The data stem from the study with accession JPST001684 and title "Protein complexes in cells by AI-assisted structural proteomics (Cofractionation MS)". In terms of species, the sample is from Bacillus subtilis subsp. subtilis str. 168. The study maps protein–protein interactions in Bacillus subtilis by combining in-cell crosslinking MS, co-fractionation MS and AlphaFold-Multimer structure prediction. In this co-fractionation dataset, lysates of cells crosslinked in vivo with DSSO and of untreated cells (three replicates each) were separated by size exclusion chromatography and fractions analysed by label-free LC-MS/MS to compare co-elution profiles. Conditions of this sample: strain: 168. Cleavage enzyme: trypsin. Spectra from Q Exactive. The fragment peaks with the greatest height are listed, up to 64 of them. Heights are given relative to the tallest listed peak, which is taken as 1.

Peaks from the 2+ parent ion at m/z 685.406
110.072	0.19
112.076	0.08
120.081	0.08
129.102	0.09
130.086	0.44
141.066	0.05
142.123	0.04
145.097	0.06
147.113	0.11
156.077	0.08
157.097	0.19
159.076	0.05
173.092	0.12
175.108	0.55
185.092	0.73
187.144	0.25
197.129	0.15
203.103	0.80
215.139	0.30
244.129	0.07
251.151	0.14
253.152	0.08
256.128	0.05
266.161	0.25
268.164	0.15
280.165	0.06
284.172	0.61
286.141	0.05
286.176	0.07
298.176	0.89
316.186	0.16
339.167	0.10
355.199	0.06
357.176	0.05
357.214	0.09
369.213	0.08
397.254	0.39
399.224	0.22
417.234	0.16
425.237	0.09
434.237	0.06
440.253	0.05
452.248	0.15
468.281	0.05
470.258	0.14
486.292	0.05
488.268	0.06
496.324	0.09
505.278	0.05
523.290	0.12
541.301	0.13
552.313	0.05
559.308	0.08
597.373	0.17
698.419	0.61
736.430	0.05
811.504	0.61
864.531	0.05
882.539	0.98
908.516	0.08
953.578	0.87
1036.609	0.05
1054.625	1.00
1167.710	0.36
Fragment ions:
1054.63 y10+
882.54 y8+
298.18 b3-H2O+
953.58 y9+
203.10 b2+
185.09 b2-H2O+
698.42 y6+
811.50 y7+
284.17 y2+
175.11 a2+
130.09 y1-NH3+
397.25 y3+
1167.71 y11+
215.14 TL internal
187.14 TL-CO internal
266.16 y2-H2O+
399.22 b4-H2O+
110.07 imm. H
597.37 y5+
417.23 b4+
316.19 b3+
268.16 LTA-H2O internal
197.13 TL-H2O internal
251.15 LH internal
470.26 b5-H2O+
541.30 b6-H2O+
173.09 TA internal
147.11 y1+
357.21 LTAA internal
129.10 y1-H2O+
496.32 y4+
559.31 b6+
244.13 TAA internal
286.18 LTA internal
488.27 b5+
145.10 TA-CO internal
1036.61 y10-H2O+
864.53 y8-H2O+
Match: TTLTAAITTVLHK, probability 99%
PTMs: none
Share of listed intensity explained: 87%
Cleavages seen: 11 of 12
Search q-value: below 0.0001
From protein: Elongation factor Tu (tuf, P33166)
Protein's organism: Bacillus subtilis
Stretches of unproven order: none